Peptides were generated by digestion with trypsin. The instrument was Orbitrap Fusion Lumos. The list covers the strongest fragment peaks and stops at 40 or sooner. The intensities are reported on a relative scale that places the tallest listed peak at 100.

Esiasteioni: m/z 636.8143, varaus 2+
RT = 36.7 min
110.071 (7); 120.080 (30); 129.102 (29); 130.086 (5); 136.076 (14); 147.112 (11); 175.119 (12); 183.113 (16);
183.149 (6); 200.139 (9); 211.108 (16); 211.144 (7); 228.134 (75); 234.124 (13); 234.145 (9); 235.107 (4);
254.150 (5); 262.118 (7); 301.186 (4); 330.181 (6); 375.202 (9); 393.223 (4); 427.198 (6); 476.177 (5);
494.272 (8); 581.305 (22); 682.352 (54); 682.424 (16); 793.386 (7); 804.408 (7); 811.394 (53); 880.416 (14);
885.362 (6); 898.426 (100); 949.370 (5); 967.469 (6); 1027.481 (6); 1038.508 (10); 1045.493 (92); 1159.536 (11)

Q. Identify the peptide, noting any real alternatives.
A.
1) LNFSETSTFAR - high

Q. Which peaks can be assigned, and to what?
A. immonium F = 120.080, y1 = 175.119, a2 = 200.139, b2-17 = 211.108, b2 = 228.134, NF-28 internal = 234.124, FS internal = 235.107, NF internal = 262.118, b3 = 375.202, y3 = 393.223, y4 = 494.272, y5 = 581.305, y6 = 682.352, y7-18 = 793.386, y7 = 811.394, y8 = 898.426, b9 = 1027.481, y9 = 1045.493, y10 = 1159.536

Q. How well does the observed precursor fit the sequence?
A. Calculated m/z: 636.8146; error: -0.4 ppm.

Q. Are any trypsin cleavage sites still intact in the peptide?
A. No, none.

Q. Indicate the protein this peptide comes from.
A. tRNA-t(6)A37 methylthiotransferase (PI172_1356, A0AAD1BI80), residues 44 to 54; number of other genes with the same peptide: 13.

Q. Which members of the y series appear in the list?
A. y1, y3, y4, y5, y6, y7, y8, y9 and y10.